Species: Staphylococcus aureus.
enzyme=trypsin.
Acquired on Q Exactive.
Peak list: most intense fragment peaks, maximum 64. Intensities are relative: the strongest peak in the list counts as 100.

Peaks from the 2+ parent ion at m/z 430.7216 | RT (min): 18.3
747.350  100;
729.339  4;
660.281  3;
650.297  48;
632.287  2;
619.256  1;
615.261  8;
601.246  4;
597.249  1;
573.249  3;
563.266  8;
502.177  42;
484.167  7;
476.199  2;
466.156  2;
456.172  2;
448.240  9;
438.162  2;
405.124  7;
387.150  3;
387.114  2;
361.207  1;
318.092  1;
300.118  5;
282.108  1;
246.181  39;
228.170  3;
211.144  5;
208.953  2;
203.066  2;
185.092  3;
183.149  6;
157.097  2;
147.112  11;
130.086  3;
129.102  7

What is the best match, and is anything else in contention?
* LPSDSDVK: 99%

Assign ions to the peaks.
y1-18 (129.102), y1-17 (130.086), y1 (147.112), internal PS-28 (157.097), a2 (183.149), internal PS (185.092), internal SD (203.066), b2 (211.144), y2-18 (228.170), y2 (246.181), internal PSD-18 (282.108), internal PSD (300.118), internal DSD (318.092), y3 (361.207), internal PSDS (387.150), internal SDSD (405.124), y4 (448.240), internal PSDSD (502.177), y5 (563.266), b6-18 (597.249), internal PSDSDV (601.246), b6 (615.261), y6-18 (632.287), y6 (650.297), y7-18 (729.339), y7 (747.350)

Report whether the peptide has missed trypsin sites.
No.

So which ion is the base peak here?
That peak, m/z 747.350, is y7: the last 7 residues (PSDSDVK), charge 1+.